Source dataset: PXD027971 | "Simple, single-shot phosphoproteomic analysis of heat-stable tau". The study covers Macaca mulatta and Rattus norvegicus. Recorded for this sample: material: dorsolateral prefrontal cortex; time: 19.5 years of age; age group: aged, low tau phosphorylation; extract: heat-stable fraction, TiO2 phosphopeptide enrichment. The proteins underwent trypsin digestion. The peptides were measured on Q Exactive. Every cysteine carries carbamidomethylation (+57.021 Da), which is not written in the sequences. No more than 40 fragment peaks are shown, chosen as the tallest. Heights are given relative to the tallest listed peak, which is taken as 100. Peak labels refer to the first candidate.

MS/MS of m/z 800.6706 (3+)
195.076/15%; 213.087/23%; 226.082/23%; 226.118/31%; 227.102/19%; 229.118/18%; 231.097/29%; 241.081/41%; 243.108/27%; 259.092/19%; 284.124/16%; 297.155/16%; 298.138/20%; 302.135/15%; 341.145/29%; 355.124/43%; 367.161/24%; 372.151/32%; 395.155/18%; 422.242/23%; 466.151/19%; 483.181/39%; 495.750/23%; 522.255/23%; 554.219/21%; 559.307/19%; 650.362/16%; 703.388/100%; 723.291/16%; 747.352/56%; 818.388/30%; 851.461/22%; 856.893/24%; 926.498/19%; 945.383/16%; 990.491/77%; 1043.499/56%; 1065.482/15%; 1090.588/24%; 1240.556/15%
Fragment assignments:
m/z 226.12: int. AGP
m/z 231.10: a2
m/z 241.08: b2-H2O
m/z 259.09: b2
m/z 284.12: int. GPE
m/z 298.14: int. PEA
m/z 302.14: int. EAT
m/z 341.15: int. DPQ
m/z 355.12: b3-H2O
m/z 372.15: int. ENQ
m/z 422.24: y3
m/z 483.18: b4-H2O
m/z 495.75: y8^2+
m/z 554.22: b5-H2O
m/z 926.50: y8-CH4SO
m/z 990.49: y8
Assignment: EENQAGPEATTS[Phospho]DPQDLDM[Oxidation]KK (prob. 0.30); EENQAGPEATT[Phospho]SDPQDLDM[Oxidation]KK (prob. 0.15); EENQAGPEAT[Phospho]TSDPQDLDM[Oxidation]KK (prob. 0.15)
The peaks do not settle the modification site.